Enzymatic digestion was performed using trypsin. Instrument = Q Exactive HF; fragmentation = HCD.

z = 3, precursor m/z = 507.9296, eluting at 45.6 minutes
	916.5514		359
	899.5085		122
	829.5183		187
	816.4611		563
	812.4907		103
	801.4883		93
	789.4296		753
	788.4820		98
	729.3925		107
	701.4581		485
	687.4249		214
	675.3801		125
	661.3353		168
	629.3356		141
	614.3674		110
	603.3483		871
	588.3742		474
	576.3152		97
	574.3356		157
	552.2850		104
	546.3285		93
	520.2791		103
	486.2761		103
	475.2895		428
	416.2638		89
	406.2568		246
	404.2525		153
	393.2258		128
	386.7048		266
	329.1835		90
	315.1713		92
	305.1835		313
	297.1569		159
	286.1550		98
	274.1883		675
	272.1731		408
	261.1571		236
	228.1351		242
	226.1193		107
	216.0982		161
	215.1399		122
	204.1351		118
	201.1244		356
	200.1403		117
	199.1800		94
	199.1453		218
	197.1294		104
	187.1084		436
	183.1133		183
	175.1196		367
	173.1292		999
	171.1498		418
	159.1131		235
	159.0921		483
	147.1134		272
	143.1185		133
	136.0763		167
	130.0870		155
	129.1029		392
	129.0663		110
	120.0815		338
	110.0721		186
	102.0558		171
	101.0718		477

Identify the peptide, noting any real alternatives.
TVAFGM[Oxidation]GIDKPDVR [confident]

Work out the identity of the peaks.
F immonium (120.0815), a2 (173.1292), y1 (175.1196), b2-H2O (183.1133), b2 (201.1244), y2 (274.1883), y4 (486.2761), y10-CH4SO++ (520.2791), y10++ (552.2850), y5 (614.3674), y12-CH4SO++ (629.3356), y12++ (661.3353), y6 (729.3925), y8 (899.5085)

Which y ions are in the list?
y1, y2, y4, y5, y6, y8, y10 and y12.

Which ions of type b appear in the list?
b2.

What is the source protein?
ATP-dependent DNA helicase Q1 (RECQL, P46063), residues 371 to 384.

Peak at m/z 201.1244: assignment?
The ion b2 gives the peak at m/z 201.1244; it corresponds to the first 2 residues (TV), charge 1+.